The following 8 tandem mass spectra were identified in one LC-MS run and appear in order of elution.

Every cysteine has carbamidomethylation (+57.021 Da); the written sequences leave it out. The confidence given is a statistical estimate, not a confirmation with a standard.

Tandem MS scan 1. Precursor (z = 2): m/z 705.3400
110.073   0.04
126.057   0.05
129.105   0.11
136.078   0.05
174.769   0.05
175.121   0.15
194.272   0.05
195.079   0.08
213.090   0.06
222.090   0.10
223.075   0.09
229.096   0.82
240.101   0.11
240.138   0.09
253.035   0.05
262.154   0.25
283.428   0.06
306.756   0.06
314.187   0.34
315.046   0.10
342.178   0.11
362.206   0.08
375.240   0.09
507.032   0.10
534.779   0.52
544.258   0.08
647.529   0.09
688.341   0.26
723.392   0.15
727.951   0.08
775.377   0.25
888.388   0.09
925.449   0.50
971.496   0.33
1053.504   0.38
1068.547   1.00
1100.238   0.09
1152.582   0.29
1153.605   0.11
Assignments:
m/z 175.121: y1 +R
m/z 262.154: y2 +S
m/z 375.240: y3 +I
m/z 723.392: y6 +QGY
m/z 925.449: y8 +SD
m/z 1053.504: y9 +Q
m/z 1152.582: y10 +V
m/z 240.101: b2-H2O
m/z 136.078: immonium Y
Proposed peptide: (ac)-QSVQSDQGYISR (99%)

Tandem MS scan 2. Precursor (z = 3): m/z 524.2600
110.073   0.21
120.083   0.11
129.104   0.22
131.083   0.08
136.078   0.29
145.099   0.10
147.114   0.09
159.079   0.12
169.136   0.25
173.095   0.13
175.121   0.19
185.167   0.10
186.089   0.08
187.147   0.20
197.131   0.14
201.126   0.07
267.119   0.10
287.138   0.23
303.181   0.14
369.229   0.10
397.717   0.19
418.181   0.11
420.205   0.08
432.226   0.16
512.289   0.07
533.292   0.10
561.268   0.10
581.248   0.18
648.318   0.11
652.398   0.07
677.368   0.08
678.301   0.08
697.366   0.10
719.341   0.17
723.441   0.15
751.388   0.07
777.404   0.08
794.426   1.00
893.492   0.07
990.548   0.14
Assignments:
m/z 147.114: y1 +K
m/z 512.289: y4 +HLD
m/z 697.366: y6 +AN
m/z 794.426: y7 +P
m/z 397.717: y7 2+
m/z 893.492: y8 +V
m/z 990.548: y9 +P
m/z 159.079: b2 +TG
m/z 287.138: b3 +Q
m/z 418.181: b4 +M
m/z 581.248: b5 +Y
m/z 678.301: b6 +P
m/z 129.104: y1-H2O
m/z 777.404: y7-NH3
m/z 131.083: a2
m/z 169.136: int. PV-CO
m/z 186.089: int. GQ
m/z 197.131: int. PV
m/z 420.205: int. PANH
m/z 533.292: int. PANHL
m/z 648.318: int. PANHLD
m/z 110.073: immonium H
m/z 136.078: immonium Y
Proposed peptide: TGQMYPVPANHLDK (90%)

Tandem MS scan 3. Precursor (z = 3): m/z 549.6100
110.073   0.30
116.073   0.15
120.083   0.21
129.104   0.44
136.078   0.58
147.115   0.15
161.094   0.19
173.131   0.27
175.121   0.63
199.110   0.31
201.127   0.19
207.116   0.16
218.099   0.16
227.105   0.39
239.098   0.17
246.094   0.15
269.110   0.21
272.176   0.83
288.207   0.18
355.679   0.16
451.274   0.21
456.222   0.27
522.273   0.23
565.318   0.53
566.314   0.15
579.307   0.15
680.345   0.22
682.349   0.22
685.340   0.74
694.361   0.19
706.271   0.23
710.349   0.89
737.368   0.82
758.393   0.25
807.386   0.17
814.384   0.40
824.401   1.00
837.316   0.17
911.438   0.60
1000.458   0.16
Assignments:
m/z 175.121: y1 +R
m/z 288.207: y2 +L
m/z 451.274: y3 +Y
m/z 565.318: y4 +N
m/z 680.345: y5 +D
m/z 737.368: y6 +G
m/z 824.401: y7 +S
m/z 758.393: y13 2+
m/z 269.110: b2 +MH
m/z 710.349: b6
m/z 355.679: b6 2+
m/z 173.131: int. LS-CO
m/z 201.127: int. LS
m/z 110.073: immonium H
m/z 136.078: immonium Y
Proposed peptide: MHRVGELSGDNYLR (99%)

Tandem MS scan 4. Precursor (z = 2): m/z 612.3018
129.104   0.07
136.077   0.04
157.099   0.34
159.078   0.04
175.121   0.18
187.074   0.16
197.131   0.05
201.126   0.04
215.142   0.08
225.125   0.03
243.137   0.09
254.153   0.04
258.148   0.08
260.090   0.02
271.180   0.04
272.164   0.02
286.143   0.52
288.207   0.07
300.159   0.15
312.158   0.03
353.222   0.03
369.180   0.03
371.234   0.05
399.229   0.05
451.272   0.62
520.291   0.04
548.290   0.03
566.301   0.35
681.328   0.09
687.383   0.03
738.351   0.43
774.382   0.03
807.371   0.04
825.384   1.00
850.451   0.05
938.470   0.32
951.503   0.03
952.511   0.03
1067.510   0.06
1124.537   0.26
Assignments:
m/z 175.121: y1 +R
m/z 288.207: y2 +L
m/z 451.272: y3 +Y
m/z 566.301: y4 +N(deam)
m/z 681.328: y5 +D
m/z 738.351: y6 +G
m/z 825.384: y7 +S
m/z 938.470: y8 +L
m/z 1067.510: y9 +E
m/z 1124.537: y10 +G
m/z 157.099: b2 +VG
m/z 286.143: b3 +E
m/z 399.229: b4 +L
m/z 271.180: y2-NH3
m/z 548.290: y4-H2O
m/z 807.371: y7-H2O
m/z 129.104: a2
m/z 258.148: a3
m/z 371.234: a4
m/z 159.078: int. GE-CO
m/z 187.074: int. GE
m/z 201.126: int. LS
m/z 215.142: int. EL-CO
m/z 225.125: int. EL-H2O
m/z 243.137: int. EL
m/z 260.090: int. SGD
m/z 300.159: int. GEL
m/z 136.077: immonium Y
Proposed peptide: VGELSGDN(deam)YLR (99%)

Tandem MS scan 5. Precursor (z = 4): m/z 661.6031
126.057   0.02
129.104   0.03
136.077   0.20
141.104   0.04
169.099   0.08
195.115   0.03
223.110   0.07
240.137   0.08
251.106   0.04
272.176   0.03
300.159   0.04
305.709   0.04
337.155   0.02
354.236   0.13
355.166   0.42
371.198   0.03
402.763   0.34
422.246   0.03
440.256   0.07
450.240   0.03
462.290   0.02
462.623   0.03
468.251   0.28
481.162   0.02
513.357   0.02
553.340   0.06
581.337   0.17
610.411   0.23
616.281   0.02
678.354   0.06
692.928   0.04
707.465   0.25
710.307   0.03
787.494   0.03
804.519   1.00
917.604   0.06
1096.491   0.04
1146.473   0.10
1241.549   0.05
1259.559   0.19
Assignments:
m/z 272.176: y2 +PR
m/z 513.357: y4 +LK
m/z 610.411: y5 +P
m/z 305.709: y5 2+
m/z 707.465: y6 +P
m/z 354.236: y6 2+
m/z 804.519: y7 +P
m/z 402.763: y7 2+
m/z 917.604: y8 +I
m/z 692.928: y13 2+
m/z 462.290: y13 3+
m/z 251.106: b2 +YS
m/z 481.162: b4 +DD
m/z 710.307: b6 +TK
m/z 1146.473: b10
m/z 1259.559: b11 +L
m/z 787.494: y7-NH3
m/z 1241.549: b11-H2O
m/z 223.110: a2
m/z 141.104: int. PA-CO
m/z 169.099: int. PA
m/z 195.115: int. PP
m/z 240.137: int. PAA
m/z 300.159: int. ADL
m/z 355.166: int. PAAD
m/z 371.198: int. AADL
m/z 468.251: int. PAADL
m/z 581.337: int. PAADLI
m/z 136.077: immonium Y
m/z 462.623: y13 3+ isotope
Proposed peptide: YSDDTKYTDGLPAADLIPPPLKPR (90%)

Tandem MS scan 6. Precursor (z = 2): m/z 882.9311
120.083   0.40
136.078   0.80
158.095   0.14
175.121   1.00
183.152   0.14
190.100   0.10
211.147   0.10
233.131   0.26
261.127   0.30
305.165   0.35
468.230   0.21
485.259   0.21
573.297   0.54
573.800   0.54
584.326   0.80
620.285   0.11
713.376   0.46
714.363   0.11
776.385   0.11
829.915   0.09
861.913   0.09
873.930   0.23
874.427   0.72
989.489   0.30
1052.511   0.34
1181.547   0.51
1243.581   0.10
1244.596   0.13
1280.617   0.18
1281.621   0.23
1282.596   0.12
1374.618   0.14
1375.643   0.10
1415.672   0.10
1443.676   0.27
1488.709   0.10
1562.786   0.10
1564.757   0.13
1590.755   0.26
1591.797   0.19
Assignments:
m/z 175.121: y1 +R
m/z 485.259: y3 +YF
m/z 584.326: y4 +V
m/z 713.376: y5 +E
m/z 989.489: y7 +FE
m/z 573.297: y8 2+ +R
m/z 261.127: b2 +YP
m/z 620.285: b5 +LMD
m/z 776.385: b6 +R
m/z 1052.511: b8 +FE
m/z 1181.547: b9 +E
m/z 1280.617: b10 +V
m/z 1443.676: b11 +Y
m/z 1590.755: b12 +F
m/z 158.095: y1-NH3
m/z 305.165: y2-NH3
m/z 468.230: y3-NH3
m/z 1243.581: y9-NH3
m/z 1374.618: y10-NH3
m/z 233.131: a2
m/z 873.930: prec-H2O 2+
m/z 874.427: prec-NH3 2+
m/z 183.152: int. PL-CO
m/z 211.147: int. PL
m/z 120.083: immonium F
m/z 136.078: immonium Y
m/z 573.800: y8 2+ isotope
m/z 1281.621: b10 isotope
Proposed peptide: YPLMDRFEEVYFR (99%)

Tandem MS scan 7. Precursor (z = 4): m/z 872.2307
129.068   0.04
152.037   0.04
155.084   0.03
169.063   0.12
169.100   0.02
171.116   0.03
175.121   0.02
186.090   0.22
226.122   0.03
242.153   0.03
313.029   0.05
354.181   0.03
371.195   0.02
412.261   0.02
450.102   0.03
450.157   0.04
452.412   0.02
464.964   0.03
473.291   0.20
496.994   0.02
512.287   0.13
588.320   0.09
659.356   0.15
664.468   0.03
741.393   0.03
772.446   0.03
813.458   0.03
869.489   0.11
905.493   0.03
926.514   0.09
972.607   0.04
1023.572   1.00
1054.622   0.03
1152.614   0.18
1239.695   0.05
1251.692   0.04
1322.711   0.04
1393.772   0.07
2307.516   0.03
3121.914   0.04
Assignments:
m/z 175.121: y1 +R
m/z 473.291: y5
m/z 588.320: y6 +D
m/z 659.356: y7 +A
m/z 772.446: y8 +L
m/z 869.489: y9 +P
m/z 926.514: y10 +G
m/z 1023.572: y11 +P
m/z 512.287: y11 2+
m/z 1152.614: y12 +E
m/z 1251.692: y13 +V
m/z 1322.711: y14 +A
m/z 1393.772: y15 +A
m/z 186.090: b2 +GQ
m/z 354.181: b4 +PA
m/z 1239.695: b12
m/z 905.493: b18 2+
m/z 169.063: b2-NH3
m/z 129.068: int. GA
m/z 155.084: int. PG
m/z 169.100: int. PA
m/z 171.116: int. VA
m/z 226.122: int. QP
m/z 242.153: int. GAL
m/z 371.195: int. EGAL
Proposed peptide: GQPAPQPLHTLVLAAEEGALVAAVEPGPLADGAAVR (90%)

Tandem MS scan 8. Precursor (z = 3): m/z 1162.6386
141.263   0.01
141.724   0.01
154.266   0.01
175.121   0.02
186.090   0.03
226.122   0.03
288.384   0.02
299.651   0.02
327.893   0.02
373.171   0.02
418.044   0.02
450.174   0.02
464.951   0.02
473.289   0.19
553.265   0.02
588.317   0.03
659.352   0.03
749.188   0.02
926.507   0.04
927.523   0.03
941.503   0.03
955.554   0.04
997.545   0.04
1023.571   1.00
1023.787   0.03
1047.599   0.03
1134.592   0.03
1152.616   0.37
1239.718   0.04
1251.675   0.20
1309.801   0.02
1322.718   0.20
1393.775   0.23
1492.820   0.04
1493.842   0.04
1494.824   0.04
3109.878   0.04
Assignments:
m/z 175.121: y1 +R
m/z 473.289: y5
m/z 588.317: y6 +D
m/z 659.352: y7 +A
m/z 926.507: y10 +GPL
m/z 1023.571: y11 +P
m/z 1152.616: y12 +E
m/z 1251.675: y13 +V
m/z 1322.718: y14 +A
m/z 1393.775: y15 +A
m/z 1492.820: y16 +V
m/z 186.090: b2 +GQ
m/z 1239.718: b12
m/z 1494.824: b15 +LAA
m/z 997.545: b20 2+
m/z 1134.592: y12-H2O
m/z 226.122: int. QP
Proposed peptide: GQPAPQPLHTLVLAAEEGALVAAVEPGPLADGAAVR (90%)

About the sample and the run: Taxon: Homo sapiens. The protein sample was treated with trypsin for digestion. Method used for fragmentation: HCD.